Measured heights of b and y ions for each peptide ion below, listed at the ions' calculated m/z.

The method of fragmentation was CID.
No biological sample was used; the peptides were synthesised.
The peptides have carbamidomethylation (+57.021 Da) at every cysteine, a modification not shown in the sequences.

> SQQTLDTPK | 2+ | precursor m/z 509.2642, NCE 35
802.430[999] y7
674.372[400] y6
216.098[360] b2
345.213[230] y3
460.240[160] y4
673.315[140] b6
573.324[120] y5
244.166[100] y2
774.363[100] b7
344.156[90] b3
445.204[70] b4
558.288[70] b5
401.719[50] y7^2+
465.748[50] y8^2+

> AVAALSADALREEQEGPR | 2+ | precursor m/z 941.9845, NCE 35
592.805[999] y10^2+
1554.776[539] b15
1297.675[320] b13
586.294[210] y5
329.193[200] y3
1184.602[160] y10
1168.632[150] b12
715.337[140] y6
844.380[140] y7
856.932[110] y16^2+
1039.589[80] b11
1425.733[80] b14
1611.797[70] b16
821.413[60] y15^2+
650.318[50] y11^2+
699.367[50] b8
685.837[40] y12^2+
584.340[30] b7
729.353[30] y13^2+
770.404[30] b9
785.895[30] y14^2+
1299.629[30] y11
1708.850[30] b17
313.187[20] b4
458.236[20] y4
513.303[20] b6
557.286[20] y9^2+
883.488[20] b10
906.466[20] y17^2+
1000.481[20] y8
1113.565[20] y9
854.929[10] b17^2+
1370.666[10] y12

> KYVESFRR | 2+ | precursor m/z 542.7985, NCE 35
478.751[999] y7^2+
910.478[714] b7
175.119[428] y1
565.320[428] y4
397.219[357] y6^2+
520.277[357] b4
793.432[238] y6
694.363[143] y5
292.166[119] b2
391.234[95] b3
956.495[95] y7
455.743[71] b7^2+
754.377[71] b6
283.164[48] y4^2+
331.220[48] y2
607.309[48] b5
304.158[24] b5^2+
347.685[24] y5^2+

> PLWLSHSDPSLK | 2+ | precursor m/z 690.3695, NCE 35
936.457[999] b8
444.282[849] y4
870.432[170] y8
585.301[150] y10^2+
783.400[80] y7
983.516[80] y9
397.223[70] b3
646.341[70] y6
510.307[50] b4
1169.595[50] y10
734.398[40] b6
1233.626[40] b11
559.309[30] y5
597.340[30] b5
260.197[20] y2
347.229[20] y3
641.843[20] y11^2+
821.430[20] b7
367.703[10] b6^2+

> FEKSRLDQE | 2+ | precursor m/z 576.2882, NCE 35
438.233[999] y7^2+
876.457[959] b7
502.754[739] y8^2+
747.363[629] y6
875.458[599] y7
277.118[240] b2
276.119[210] y2
761.430[140] b6
648.346[130] b5
660.331[130] y5
492.245[50] b4
1004.501[50] y8
374.185[30] y6^2+
391.146[30] y3
405.213[30] b3
504.230[30] y4
324.677[10] b5^2+